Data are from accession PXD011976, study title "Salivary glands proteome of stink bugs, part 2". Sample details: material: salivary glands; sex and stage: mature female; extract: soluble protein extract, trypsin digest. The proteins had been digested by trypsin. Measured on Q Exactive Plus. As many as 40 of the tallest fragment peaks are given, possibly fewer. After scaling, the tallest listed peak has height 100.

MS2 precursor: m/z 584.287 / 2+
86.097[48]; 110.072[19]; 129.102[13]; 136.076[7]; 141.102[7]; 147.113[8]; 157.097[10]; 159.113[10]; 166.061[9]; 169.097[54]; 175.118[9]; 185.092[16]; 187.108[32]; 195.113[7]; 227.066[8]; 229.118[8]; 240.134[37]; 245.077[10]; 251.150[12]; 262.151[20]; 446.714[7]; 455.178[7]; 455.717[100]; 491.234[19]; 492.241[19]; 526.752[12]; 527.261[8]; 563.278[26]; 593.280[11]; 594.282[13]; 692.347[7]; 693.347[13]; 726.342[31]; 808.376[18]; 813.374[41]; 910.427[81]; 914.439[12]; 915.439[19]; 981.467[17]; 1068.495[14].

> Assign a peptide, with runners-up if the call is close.
VSAPSYATESR, very high

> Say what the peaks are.
455.717 -> y8(2+), 910.427 -> y8, 169.097 -> b2-18, 813.374 -> y7, 240.134 -> b3-18, 187.108 -> b2, 726.342 -> y6, 563.278 -> y5, 262.151 -> y2, 492.241 -> y4, 491.234 -> y9(2+), 981.467 -> y9, 185.092 -> internal PS, 1068.495 -> y10, 159.113 -> a2, 157.097 -> internal PS-28, 175.118 -> y1, 446.714 -> y8-18(2+), 136.076 -> imm(Y)